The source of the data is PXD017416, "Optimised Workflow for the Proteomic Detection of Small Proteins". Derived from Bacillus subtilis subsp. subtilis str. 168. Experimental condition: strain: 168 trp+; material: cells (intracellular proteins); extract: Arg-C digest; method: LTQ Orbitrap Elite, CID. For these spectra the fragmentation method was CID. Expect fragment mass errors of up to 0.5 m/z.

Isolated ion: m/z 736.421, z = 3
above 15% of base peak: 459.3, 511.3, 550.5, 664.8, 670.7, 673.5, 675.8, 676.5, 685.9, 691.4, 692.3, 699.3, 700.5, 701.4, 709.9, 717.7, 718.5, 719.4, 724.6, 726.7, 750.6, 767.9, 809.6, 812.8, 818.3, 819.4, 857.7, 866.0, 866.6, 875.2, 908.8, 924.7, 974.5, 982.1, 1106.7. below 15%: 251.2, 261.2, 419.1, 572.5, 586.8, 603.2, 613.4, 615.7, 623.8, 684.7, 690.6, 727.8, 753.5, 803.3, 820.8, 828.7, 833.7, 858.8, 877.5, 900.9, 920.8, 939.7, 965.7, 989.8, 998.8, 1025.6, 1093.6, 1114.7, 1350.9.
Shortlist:
#1 PLLLIAEDVEGEALATLVVNK, probability 75%
#2 PLLIIAEDVEGEALATLVVNK, probability 20%
Neutral mass: 2206.241 Da
Fragment matches, assuming the first: {"261.2": "y2", "459.3": "y4", "550.5": "b5", "572.5": "y5", "673.5": "y6", "675.8": "b13²⁺", "750.6": "b7", "809.6": "b16-H2O²⁺", "857.7": "y8", "858.8": "y8 iso1", "866.0": "b17-H2O²⁺", "875.2": "b17²⁺", "924.7": "b18²⁺", "974.5": "b19²⁺", "1114.7": "y11", "1350.9": "b13"}